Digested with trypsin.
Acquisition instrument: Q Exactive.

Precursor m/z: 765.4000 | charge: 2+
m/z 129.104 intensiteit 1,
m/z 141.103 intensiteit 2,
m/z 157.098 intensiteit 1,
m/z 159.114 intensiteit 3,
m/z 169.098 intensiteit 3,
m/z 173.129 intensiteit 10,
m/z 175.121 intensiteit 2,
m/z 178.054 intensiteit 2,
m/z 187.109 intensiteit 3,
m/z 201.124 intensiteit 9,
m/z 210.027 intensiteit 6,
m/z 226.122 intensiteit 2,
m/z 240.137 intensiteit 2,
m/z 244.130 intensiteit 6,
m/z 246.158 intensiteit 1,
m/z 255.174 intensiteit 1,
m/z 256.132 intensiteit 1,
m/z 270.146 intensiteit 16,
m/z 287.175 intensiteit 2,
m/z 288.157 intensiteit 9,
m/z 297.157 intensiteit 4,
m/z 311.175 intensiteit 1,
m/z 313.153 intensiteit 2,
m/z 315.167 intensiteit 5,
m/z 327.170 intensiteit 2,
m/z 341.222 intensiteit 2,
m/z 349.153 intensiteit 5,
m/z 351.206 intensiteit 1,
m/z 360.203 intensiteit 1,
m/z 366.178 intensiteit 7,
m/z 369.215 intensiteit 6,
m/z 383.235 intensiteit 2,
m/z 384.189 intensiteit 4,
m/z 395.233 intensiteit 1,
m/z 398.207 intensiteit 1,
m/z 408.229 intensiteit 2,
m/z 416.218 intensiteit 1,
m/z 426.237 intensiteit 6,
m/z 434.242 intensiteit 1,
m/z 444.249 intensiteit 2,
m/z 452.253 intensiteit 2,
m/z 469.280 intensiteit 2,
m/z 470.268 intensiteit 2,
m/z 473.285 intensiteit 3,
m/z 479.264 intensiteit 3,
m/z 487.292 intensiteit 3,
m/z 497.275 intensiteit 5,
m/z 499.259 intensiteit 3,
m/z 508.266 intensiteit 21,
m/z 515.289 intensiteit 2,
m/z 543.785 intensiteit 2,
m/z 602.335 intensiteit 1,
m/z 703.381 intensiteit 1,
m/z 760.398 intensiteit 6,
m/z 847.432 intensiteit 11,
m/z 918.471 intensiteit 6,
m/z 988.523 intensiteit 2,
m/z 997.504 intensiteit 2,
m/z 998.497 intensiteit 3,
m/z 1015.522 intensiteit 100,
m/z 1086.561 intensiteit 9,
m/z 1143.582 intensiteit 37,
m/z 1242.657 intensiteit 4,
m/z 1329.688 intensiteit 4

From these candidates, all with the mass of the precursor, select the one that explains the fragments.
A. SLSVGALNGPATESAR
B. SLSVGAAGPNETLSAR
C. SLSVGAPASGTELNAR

Choose C, SLSVGAPASGTELNAR. Matched b and y ions by option: 13 for A, 13 for B and 20 for C.

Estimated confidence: firm
Ion assignments: {"y10": 1015.522, "y12": 1143.582, "y10^2+": 508.266, "b3-H2O": 270.146, "y8": 847.432, "a2": 173.129, "b2": 201.124, "b3": 288.157, "y11": 1086.561, "SVG internal": 244.130, "y7": 760.398, "y9": 918.471, "b5-H2O": 426.237, "b4-H2O": 369.215, "b6-H2O": 497.275, "SVGA internal": 315.167, "y14": 1329.688, "y13": 1242.657, "GAPA internal": 297.157, "y10-H2O^2+": 499.259, "SV internal": 187.109, "SV-CO internal": 159.114, "y4": 473.285, "a6": 487.292, "AP internal": 169.098, "y10-NH3": 998.497, "y10-H2O": 997.504, "AP-CO internal": 141.103, "y11^2+": 543.785, "b5": 444.249, "y1": 175.121, "GAP internal": 226.122, "APA internal": 240.137, "PASG internal": 313.153, "b6": 515.289, "APAS internal": 327.170, "VG-CO internal": 129.104, "y6": 703.381, "y3": 360.203, "y5": 602.335, "PAS internal": 256.132, "y2": 246.158, "VG internal": 157.098}